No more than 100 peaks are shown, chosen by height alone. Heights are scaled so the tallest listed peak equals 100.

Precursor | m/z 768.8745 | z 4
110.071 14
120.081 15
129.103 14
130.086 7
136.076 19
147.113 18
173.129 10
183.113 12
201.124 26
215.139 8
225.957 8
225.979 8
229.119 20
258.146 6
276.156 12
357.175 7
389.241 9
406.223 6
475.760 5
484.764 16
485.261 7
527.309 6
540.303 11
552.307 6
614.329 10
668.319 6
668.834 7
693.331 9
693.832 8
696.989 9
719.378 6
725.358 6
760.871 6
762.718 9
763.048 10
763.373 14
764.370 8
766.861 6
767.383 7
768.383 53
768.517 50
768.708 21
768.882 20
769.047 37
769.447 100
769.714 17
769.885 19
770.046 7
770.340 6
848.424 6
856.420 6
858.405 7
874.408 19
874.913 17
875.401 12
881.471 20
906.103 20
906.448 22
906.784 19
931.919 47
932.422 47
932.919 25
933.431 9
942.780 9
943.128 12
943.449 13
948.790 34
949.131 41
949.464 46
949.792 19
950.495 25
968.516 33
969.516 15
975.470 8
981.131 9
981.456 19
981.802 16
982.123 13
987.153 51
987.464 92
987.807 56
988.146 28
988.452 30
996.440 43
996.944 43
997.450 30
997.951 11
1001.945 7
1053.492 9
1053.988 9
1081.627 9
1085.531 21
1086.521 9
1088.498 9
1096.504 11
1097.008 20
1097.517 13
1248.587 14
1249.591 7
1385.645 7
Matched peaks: 147.113 = y1 | 276.156 = y2 | 389.241 = y3 | 552.307 = y4 | 1085.531 = y9 | 1248.587 = y10 | 1385.645 = y11 | 693.331 = y11^2+ | 766.861 = y12^2+ | 874.408 = y14^2+ | 931.919 = y15^2+ | 996.440 = y16^2+ | 906.103 = y23^3+ | 948.790 = y24^3+ | 229.119 = b2 | 357.175 = b3 | 614.329 = b5 | 881.471 = b8 | 968.516 = b9 | 484.764 = b9^2+ | 129.103 = y1-H2O | 130.086 = y1-NH3 | 258.146 = y2-H2O | 950.495 = b9-H2O | 475.760 = b9-H2O^2+ | 201.124 = a2 | 110.071 = immonium H | 120.081 = immonium F | 136.076 = immonium Y | 485.261 = b9^2+ 13C | 693.832 = y11^2+ 13C | 874.913 = y14^2+ 13C | 932.422 = y15^2+ 13C | 932.919 = y15^2+ 13C2 | 949.131 = y24^3+ 13C | 949.464 = y24^3+ 13C2 | 949.792 = y24^3+ 13C3 | 969.516 = b9 13C | 996.944 = y16^2+ 13C | 997.450 = y16^2+ 13C2 | 997.951 = y16^2+ 13C3 | 1249.591 = y10 13C
Match: IDQTRPVASLEDSQFHYGFNSQYLEK
Est. probability: 99%
Mods: none
Error: +2.1 ppm
Matched intensity: 45%
Cleavages seen: 16 of 25
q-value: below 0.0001
Residues whose order the peaks leave open: I1-D2, T4-R5, P6-A8, S13-Q14, G18-Q22

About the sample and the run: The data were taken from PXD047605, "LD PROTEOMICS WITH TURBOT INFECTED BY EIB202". Source organism: Scophthalmus maximus. Experimental condition: material: liver lipid droplets; time: 48 hours post-injection; treatment: PBS injection (control). Proteins were cut into peptides with trypsin. Precursors were fragmented using HCD; instrument: Q Exactive HF.